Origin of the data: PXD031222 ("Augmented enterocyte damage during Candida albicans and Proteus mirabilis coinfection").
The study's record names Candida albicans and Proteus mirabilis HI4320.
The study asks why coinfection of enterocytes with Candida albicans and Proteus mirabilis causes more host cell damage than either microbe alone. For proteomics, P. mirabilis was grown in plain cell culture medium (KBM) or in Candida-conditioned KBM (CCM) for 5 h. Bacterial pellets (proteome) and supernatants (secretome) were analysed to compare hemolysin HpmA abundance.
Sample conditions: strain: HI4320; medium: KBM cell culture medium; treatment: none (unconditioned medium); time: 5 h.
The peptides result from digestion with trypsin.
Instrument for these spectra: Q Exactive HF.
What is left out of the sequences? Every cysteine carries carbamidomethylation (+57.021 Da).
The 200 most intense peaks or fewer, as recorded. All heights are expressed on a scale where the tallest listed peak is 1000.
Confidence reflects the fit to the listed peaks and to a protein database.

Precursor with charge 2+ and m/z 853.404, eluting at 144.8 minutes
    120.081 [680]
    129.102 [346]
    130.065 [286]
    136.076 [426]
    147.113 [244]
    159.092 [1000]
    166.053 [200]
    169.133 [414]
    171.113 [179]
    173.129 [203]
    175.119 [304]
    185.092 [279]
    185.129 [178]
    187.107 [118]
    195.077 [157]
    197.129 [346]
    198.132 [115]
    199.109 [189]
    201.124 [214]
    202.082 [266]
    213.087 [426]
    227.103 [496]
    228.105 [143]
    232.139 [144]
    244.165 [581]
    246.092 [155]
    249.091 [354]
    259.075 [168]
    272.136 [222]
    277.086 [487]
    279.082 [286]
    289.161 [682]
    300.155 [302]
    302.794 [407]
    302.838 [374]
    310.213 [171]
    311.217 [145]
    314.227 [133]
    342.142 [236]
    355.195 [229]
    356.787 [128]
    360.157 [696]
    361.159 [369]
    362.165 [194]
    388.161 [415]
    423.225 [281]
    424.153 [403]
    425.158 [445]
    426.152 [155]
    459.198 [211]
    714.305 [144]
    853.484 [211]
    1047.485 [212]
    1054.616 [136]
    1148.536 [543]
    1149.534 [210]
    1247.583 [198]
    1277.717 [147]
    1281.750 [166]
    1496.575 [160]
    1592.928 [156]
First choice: SNWAVTGLYFYDNR
Reliability: very strong, 99%
Competing matches: n/a
Molecular formula: C79H108N20O23 | Protein: Glucose-1-phosphate thymidylyltransferase (rffH, B4F1W2) | Precursor neutral mass: 1704.793 Da
Peak identities:
120.081,immonium F
136.076,immonium Y
159.092,immonium W
175.119,y1
202.082,b2
272.136,y2-NH3
289.161,y2
388.161,b3
459.198,b4
1047.485,y8
1148.536,y9
1149.534,y9 13C